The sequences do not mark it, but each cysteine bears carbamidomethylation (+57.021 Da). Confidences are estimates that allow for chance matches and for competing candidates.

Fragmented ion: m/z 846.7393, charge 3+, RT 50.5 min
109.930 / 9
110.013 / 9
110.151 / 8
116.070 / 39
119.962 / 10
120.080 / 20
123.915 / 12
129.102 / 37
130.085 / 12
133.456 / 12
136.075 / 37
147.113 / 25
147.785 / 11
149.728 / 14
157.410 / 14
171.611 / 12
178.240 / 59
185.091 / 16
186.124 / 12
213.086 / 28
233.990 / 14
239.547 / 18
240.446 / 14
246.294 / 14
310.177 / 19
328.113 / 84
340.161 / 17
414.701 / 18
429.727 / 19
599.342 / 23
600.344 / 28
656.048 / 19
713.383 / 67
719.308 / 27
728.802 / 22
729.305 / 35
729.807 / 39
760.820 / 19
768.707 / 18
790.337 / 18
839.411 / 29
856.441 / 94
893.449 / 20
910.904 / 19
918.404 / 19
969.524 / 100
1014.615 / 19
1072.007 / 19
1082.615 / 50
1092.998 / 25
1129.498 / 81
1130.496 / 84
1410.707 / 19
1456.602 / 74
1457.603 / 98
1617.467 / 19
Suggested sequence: KEDLLNE(me)IIPDDPNQAYDMYK
Assignment confidence: good, 90%
Calculated mass: 2537.1996 Da; Mass error: -1.4 ppm; Explained intensity: 67%; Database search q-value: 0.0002; Order not fixed by the main ion series: K1-L5, P10-D12, P13-N14, Y17-M19
What each peak is: 147.11 [y1+]; 310.18 [y2+]; 719.31 [y5+]; 790.34 [y6+]; 918.40 [y7+]; 1129.50 [y9+]; 1456.60 [y12+]; 728.80 [y12++]; 599.34 [b5+]; 713.38 [b6+]; 856.44 [b7+]; 969.52 [b8+]; 1082.62 [b9+]; 129.10 [y1-H2O+]; 130.09 [y1-NH3+]; 839.41 [b7-NH3+]; 185.09 [int PD-CO]; 213.09 [int PD]; 328.11 [int PDD]; 340.16 [int PNQ]; 136.08 [immonium Y]; 729.31 [y12++ 13C]; 729.81 [y12++ 13C2]; 1130.50 [y9+ 13C]; 1457.60 [y12+ 13C]

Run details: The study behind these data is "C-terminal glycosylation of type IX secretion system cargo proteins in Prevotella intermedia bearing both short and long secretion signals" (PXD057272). The sample was prepared from Prevotella intermedia ATCC 25611 = DSM 20706. Recorded for this sample: strain: ATCC 25611; medium: brain-heart infusion and tryptic soy broth with hemin, vitamin K and cysteine; time: 24 h growth. Peptides were produced with trypsin as the protease. MS instrument: Orbitrap Fusion Lumos | fragmentation: HCD.